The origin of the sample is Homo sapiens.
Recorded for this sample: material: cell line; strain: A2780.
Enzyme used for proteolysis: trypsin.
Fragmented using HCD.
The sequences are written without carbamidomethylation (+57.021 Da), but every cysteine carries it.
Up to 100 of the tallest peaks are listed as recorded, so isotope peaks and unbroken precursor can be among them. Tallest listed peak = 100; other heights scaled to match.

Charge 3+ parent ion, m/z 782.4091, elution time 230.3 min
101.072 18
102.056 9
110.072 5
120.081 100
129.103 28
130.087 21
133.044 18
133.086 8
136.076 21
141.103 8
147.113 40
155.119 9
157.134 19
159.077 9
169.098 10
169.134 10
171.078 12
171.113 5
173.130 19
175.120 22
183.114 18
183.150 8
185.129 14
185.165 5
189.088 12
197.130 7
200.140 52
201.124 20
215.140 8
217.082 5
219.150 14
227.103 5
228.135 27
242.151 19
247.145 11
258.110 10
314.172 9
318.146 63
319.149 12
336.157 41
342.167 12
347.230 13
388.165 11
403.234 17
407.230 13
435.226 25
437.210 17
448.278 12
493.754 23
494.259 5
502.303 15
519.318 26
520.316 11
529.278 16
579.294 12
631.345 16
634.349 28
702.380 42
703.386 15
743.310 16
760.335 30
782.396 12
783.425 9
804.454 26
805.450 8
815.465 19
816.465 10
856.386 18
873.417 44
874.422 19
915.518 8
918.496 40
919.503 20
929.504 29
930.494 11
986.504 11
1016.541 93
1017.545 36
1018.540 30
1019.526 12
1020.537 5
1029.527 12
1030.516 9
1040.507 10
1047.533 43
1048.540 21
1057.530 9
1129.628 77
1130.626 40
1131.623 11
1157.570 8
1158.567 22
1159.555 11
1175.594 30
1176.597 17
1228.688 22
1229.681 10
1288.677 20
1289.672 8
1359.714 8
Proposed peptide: NLCTEAALLALQENGLDATTVK
Confidence in the match: firm
Modifications: only the fixed ones
Protein match: ATPase family gene 2 protein homolog B (AFG2B, Q9BVQ7)
Protein positions: 694-715
Precursor neutral mass: 2344.205 Da
Residues the ladder does not order: N1-L2, T4-A7, G15-L16, T20-V21
Fragment ions:
101.072	imm Q
102.056	imm E
129.103	y1-H2O
130.087	y1-NH3
133.044	imm C(cam)
147.113	y1
200.140	a2
228.135	b2
347.230	y3
388.165	b3
448.278	y4
519.318	y5
579.294	y11-H2O++
634.349	y6
743.310	b7-NH3
760.335	b7
804.454	y8
805.450	y8 isotope
856.386	b8-NH3
873.417	b8
874.422	b8 isotope
918.496	y9
919.503	y9 isotope
986.504	b9
1029.527	y10-H2O
1030.516	y10-NH3
1040.507	b10-NH3
1047.533	y10
1048.540	y10 isotope
1057.530	b10
1157.570	y11-H2O
1158.567	y11-NH3
1175.594	y11
1176.597	y11 isotope
1288.677	y12
1289.672	y12 isotope
1359.714	y13